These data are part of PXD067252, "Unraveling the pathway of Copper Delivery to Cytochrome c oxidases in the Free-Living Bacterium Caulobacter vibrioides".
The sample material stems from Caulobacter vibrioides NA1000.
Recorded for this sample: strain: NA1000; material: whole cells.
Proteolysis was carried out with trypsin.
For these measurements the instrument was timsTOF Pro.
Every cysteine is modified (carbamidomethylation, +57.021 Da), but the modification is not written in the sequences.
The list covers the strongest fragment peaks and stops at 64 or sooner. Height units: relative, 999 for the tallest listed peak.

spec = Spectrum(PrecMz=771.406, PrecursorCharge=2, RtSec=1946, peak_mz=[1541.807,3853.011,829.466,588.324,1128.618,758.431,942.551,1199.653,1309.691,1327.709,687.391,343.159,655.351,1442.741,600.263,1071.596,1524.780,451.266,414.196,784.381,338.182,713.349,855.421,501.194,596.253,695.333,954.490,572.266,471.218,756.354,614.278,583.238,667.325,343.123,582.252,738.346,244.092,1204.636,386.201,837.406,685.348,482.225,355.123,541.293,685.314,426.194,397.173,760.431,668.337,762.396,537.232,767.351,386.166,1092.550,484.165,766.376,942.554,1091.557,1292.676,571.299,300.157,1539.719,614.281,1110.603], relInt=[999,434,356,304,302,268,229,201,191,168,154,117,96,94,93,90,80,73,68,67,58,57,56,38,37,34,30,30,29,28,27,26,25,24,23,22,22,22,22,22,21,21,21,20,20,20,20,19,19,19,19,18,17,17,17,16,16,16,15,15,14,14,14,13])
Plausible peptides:
  VDQAGELAAVHIYR, confident, 99%
Mods: none
Theoretical neutral mass: 1540.7998 Da
Cleavages seen: 12 of 13
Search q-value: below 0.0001
Taxon: Caulobacter vibrioides
Peak annotations: 1541.807 [precursor], 829.466 [y7], 588.324 [y4], 1128.618 [y10], 758.431 [y6], 942.551 [y8], 1199.653 [y11], 1309.691 [y12-H2O], 1327.709 [y12], 687.391 [y5], 343.159 [b3], 655.351 [y12-H2O++], 1442.741 [y13], 600.263 [b6], 1071.596 [y9], 451.266 [y3], 414.196 [b4], 784.381 [b8], 338.182 [y2], 713.349 [b7], 855.421 [b9], 695.333 [b7-H2O], 954.490 [b10], 572.266 [a6], 471.218 [b5], 583.238 [b6-NH3], 582.252 [b6-H2O], 244.092 [internal DQ], 1204.636 [b12], 386.201 [a4], 837.406 [b9-H2O], 685.348 [a7], 397.173 [b4-NH3], 762.396 [precursor-H2O++], 767.351 [b8-NH3], 386.166 [internal QAGE], 766.376 [b8-H2O], 1091.557 [b11], 571.299 [y4-NH3], 300.157 [internal GEL], 1110.603 [y10-H2O]